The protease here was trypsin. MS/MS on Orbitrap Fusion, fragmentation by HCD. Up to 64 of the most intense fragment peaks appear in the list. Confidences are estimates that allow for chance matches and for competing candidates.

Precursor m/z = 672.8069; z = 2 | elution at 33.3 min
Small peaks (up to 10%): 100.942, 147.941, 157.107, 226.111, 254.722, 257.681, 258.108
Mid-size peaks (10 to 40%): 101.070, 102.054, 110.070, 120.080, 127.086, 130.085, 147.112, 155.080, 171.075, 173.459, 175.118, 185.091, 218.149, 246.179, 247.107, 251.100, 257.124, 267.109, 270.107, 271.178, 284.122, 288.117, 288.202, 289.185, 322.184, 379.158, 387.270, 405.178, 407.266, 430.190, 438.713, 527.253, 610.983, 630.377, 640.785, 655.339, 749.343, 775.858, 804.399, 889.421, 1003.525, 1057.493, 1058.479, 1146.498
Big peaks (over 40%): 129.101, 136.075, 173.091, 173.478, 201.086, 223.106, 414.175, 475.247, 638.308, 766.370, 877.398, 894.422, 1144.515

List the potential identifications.
1. AESYQQYGEAAK	almost certain

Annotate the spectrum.
imm Q = 101.070 | imm E = 102.054 | y_1-H2O = 129.101 | y_1-NH3 = 130.085 | imm Y = 136.075 | y_1 = 147.112 | a_2 = 173.091 | b_2 = 201.086 | y_2 = 218.149 | int SY-CO = 223.106 | int SY = 251.100 | int QQ = 257.124 | int GEA = 258.108 | b_3-H2O = 270.107 | b_3 = 288.117 | y_3 = 289.185 | int SYQ = 379.158 | y_8-H2O²⁺ = 438.713 | y_5 = 475.247 | y_6 = 638.308 | y_7-NH3 = 749.343 | y_7 = 766.370 | y_8-NH3 = 877.398 | y_8 = 894.422 | y_9 = 1057.493 | y_10 = 1144.515

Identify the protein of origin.
Flotillin (H4Q32_002703, A0ABQ8MQH8), residues 484 to 495; the same sequence is also encoded elsewhere (other genes: 1).

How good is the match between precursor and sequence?
The m/z calculates to 672.8070, so the error is -0.1 ppm.

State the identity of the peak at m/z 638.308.
m/z 638.308 is identified as y_6, representing the last 6 residues (YGEAAK), charge 1+.